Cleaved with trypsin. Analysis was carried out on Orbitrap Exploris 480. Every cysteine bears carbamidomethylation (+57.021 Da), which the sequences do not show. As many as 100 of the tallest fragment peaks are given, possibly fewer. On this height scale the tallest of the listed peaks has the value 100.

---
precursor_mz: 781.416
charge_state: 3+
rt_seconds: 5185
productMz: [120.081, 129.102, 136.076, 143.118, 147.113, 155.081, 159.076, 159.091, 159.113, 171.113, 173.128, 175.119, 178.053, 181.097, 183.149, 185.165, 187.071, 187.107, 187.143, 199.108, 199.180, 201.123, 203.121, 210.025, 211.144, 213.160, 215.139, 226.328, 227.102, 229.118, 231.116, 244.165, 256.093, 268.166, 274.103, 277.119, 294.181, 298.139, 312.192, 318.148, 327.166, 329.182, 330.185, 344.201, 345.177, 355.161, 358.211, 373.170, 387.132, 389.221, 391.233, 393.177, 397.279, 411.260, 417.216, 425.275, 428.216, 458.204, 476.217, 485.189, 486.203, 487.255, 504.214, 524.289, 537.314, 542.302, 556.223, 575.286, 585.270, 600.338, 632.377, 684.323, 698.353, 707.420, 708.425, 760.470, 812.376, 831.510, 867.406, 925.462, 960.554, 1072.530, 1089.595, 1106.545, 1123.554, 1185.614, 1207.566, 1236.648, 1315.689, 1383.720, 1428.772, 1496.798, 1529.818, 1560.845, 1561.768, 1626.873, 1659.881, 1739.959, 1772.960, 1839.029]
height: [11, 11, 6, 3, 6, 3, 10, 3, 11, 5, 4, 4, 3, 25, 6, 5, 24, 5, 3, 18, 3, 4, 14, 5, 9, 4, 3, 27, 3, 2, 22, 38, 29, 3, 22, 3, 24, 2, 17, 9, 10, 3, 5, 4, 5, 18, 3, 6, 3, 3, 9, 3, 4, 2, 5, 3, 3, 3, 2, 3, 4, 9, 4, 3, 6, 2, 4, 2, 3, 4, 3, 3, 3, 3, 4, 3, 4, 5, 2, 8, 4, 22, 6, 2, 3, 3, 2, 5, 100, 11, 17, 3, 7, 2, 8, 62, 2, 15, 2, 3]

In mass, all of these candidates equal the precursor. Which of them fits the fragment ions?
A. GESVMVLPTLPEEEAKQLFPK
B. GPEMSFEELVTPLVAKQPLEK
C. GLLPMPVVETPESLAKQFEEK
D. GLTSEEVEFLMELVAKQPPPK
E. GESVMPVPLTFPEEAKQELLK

It's A: GESVMVLPTLPEEEAKQLFPK.

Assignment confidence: 99%
Matched peaks: {"120.081": "immonium F", "129.102": "y1-H2O", "147.113": "y1", "159.076": "a2", "159.113": "internal-SV-CO", "171.113": "internal-PT-CO", "181.097": "internal-PT-H2O", "183.149": "internal-LP-CO", "185.165": "internal-VL-CO", "187.071": "b2", "187.107": "internal-SV", "187.143": "internal-TL-CO", "199.108": "internal-PT", "203.121": "internal-VM-CO", "211.144": "internal-LP", "213.160": "internal-VL", "215.139": "internal-TL", "227.102": "internal-PE", "231.116": "internal-VM", "244.165": "y2", "256.093": "b3-H2O", "274.103": "b3", "294.181": "internal-LPT-H2O", "312.192": "internal-LPT", "318.148": "internal-SVM", "329.182": "internal-EAK", "330.185": "internal-VMV", "344.201": "internal-MVL", "345.177": "a4", "355.161": "b4-H2O", "358.211": "internal-LFP", "373.170": "b4", "389.221": "internal-QLF", "391.233": "y3", "411.260": "internal-VLPT", "417.216": "internal-SVMV", "425.275": "internal-LPTL", "476.217": "a5", "485.189": "internal-PEEE", "486.203": "b5-H2O", "504.214": "b5", "556.223": "internal-PEEEA", "585.270": "b6-H2O", "632.377": "y5", "684.323": "internal-PEEEAK", "698.353": "b7-H2O", "760.470": "y6", "831.510": "y7", "960.554": "y8", "1089.595": "y9", "1315.689": "y11", "1428.772": "y12", "1529.818": "y13", "1626.873": "y14", "1739.959": "y15", "1839.029": "y16"}